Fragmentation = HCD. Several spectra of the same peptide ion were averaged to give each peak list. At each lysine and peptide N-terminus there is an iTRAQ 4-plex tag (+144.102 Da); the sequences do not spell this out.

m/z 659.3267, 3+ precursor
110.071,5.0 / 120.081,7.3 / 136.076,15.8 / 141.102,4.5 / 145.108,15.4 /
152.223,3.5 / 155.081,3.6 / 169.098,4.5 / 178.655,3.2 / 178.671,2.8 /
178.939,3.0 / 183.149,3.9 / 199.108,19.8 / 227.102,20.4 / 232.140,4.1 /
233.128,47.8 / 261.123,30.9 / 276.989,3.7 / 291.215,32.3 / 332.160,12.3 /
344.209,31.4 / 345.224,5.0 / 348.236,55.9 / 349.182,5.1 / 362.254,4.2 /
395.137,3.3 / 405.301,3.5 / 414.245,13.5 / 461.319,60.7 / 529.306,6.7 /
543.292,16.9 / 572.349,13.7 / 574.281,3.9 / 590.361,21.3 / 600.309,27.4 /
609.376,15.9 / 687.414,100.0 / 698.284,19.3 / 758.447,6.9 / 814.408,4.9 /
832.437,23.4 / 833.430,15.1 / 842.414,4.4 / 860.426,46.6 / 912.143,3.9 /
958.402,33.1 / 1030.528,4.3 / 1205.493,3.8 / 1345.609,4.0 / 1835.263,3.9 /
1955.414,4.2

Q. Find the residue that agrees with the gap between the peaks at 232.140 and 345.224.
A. Difference 113.084, in line with leucine or isoleucine (L/I) (residue mass 113.084).

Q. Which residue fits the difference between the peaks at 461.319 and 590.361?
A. Gap of 129.042 observed, consistent with residue mass 129.043 for glutamate (E).

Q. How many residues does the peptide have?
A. The peptide is 15 residues long.

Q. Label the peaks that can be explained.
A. 136.076 imm Y | 141.102 AP-CO internal | 145.108 whole tag | 155.081 GP internal | 169.098 AP internal | 199.108 PE-CO internal | 227.102 PE internal | 232.140 b1 | 233.128 PY-CO internal | 261.123 PY internal | 291.215 y1 | 332.160 PYA internal | 344.209 y5²⁺ | 345.224 b2 | 348.236 y2 | 414.245 b3-H3PO4 | 461.319 y3 | 543.292 b4-H3PO4 | 572.349 y4-H2O | 590.361 y4 | 600.309 b5-H3PO4 | 687.414 y5 | 698.284 b5 | 758.447 y6 | 860.426 b7-H3PO4 | 958.402 b7

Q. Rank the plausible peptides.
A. SLS(ph)EGPYPYAPELGK (99%)

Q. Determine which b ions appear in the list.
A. b1, b2, b5 and b7.